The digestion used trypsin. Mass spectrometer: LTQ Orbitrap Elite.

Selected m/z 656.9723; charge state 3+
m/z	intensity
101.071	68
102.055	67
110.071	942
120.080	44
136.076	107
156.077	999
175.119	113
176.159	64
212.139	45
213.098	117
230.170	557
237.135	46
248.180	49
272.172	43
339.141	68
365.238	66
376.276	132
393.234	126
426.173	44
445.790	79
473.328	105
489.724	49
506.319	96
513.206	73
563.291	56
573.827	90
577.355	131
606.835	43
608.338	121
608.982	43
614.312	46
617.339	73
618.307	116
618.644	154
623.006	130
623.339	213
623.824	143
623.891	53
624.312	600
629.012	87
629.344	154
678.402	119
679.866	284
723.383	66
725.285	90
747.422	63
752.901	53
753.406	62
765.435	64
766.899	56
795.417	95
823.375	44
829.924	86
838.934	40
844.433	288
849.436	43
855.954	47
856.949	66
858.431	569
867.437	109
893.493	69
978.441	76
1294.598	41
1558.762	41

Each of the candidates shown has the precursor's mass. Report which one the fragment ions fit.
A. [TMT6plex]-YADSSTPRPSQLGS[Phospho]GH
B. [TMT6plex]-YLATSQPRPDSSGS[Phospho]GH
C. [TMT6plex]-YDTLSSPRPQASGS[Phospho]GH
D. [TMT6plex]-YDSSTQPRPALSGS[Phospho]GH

[TMT6plex]-YLATSQPRPDSSGS[Phospho]GH, listed as B.

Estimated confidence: fairly high, 95%
Not ruled out: [TMT6plex]-YLATSQPRPDSS[Phospho]GSGH - very low, 5%
Annotated peaks (top candidate): 156.077 is y1 | 213.098 is y2 | 393.234 is b1 | 506.319 is b2 | 577.355 is b3 | 678.402 is b4 | 765.435 is b5 | 893.493 is b6 | 573.827 is b8++ | 679.866 is b10++ | 723.383 is b11++ | 766.899 is b12++ | 795.417 is b13++ | 339.141 is y4-H3PO4 | 426.173 is y5-H3PO4 | 513.206 is y6-H3PO4 | 725.285 is y8-H3PO4 | 978.441 is y10-H3PO4 | 489.724 is y10-H3PO4++ | 747.422 is b5-H2O | 829.924 is b14-H3PO4++ | 858.431 is b15-H3PO4++ | 365.238 is a1 | 624.312 is prec-H3PO4+++ | 101.071 is Q immonium | 110.071 is H immonium | 136.076 is Y immonium | 230.170 is cleaved tag